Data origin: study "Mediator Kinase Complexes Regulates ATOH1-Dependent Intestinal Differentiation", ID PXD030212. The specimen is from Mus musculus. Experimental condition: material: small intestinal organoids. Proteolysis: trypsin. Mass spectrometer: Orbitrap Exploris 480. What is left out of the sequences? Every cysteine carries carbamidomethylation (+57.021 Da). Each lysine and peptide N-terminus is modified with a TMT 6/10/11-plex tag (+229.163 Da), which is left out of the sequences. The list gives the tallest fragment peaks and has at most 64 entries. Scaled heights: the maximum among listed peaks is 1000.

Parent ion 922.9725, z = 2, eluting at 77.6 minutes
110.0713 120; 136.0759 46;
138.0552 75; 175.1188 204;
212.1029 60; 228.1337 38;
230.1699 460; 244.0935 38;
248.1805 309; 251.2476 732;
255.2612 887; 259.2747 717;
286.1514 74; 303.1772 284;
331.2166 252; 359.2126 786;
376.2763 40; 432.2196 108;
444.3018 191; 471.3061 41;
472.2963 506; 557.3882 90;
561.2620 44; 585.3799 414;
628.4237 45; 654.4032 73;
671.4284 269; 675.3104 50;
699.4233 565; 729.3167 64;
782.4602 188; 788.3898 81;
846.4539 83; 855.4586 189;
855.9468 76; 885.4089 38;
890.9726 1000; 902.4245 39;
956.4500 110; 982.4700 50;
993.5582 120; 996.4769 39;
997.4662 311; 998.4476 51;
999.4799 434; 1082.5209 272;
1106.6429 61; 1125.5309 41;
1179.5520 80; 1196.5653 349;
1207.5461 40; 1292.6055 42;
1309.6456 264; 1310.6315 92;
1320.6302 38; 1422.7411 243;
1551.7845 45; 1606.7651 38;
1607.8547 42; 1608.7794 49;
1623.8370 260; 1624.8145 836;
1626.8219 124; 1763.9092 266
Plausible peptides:
1. EILNM(+15.99)PNLNEEQR (almost certain)
PTMs: oxidation on M5
Calculated monoisotopic mass: 1843.9301 Da
Species: Staphylococcus aureus
Precursor neutral mass: 1843.930 Da
Explained peaks: precursor-CH4SO^2 = 890.9726, b1 = 359.2126, b4 = 699.4233, b2 = 472.2963, intact tag = 230.1699, y8 = 999.4799, b3 = 585.3799, y10-CH4SO = 1196.5653, y2 = 303.1772, y9-CH4SO = 1082.5209, a4 = 671.4284, y11-CH4SO = 1309.6456, a1 = 331.2166, y12-CH4SO = 1422.7411, y1 = 175.1188, a2 = 444.3018, b5-CH4SO = 782.4602, b7-CH4SO = 993.5582, y3 = 432.2196, a3 = 557.3882, b5 = 846.4539, y6 = 788.3898, y2-NH3 = 286.1514, b8-CH4SO = 1106.6429, y5 = 675.3104, y4 = 561.2620, y7 = 902.4245, y7-NH3 = 885.4089